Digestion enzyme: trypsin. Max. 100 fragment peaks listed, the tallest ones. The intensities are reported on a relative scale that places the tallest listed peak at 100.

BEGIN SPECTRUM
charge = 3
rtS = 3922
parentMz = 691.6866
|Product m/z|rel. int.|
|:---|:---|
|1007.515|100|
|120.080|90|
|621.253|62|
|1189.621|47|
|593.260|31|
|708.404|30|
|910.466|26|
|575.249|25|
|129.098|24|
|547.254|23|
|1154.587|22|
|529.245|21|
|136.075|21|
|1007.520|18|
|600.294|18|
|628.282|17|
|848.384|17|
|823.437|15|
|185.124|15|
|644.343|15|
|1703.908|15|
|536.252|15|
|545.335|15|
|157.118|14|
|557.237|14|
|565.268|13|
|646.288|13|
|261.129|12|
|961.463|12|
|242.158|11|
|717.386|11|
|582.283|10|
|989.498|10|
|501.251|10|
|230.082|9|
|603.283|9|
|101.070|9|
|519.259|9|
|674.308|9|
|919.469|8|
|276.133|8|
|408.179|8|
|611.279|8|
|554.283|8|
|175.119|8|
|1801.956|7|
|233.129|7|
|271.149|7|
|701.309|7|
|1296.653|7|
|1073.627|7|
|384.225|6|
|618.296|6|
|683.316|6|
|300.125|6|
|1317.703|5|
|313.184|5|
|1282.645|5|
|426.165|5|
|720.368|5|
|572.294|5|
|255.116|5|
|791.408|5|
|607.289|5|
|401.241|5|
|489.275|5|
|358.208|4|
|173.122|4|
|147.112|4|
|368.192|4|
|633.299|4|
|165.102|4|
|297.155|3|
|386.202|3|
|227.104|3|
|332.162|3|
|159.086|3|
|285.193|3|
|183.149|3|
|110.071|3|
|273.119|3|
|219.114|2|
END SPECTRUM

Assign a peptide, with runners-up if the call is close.
1) LAGAAPYFQFPSDYGISLR - 99%

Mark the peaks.
ion	m/z
y1	175.12
y5	545.34
y6	708.40
y7	823.44
y8	910.47
y9	1007.52
y10	1154.59
y11	1282.65
b4	313.18
b5	384.23
b7	644.34
b8	791.41
b9	919.47
y3-NH3	358.21
y9-H2O	989.50
a4	285.19
int(GAAP)	297.16
int(APY)	332.16
int(PYFQ)	536.25
int(PYFQF)	683.32
immonium Q	101.07
immonium F	120.08
immonium Y	136.08

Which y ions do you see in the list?
y1, y5, y6, y7, y8, y9, y10 and y11.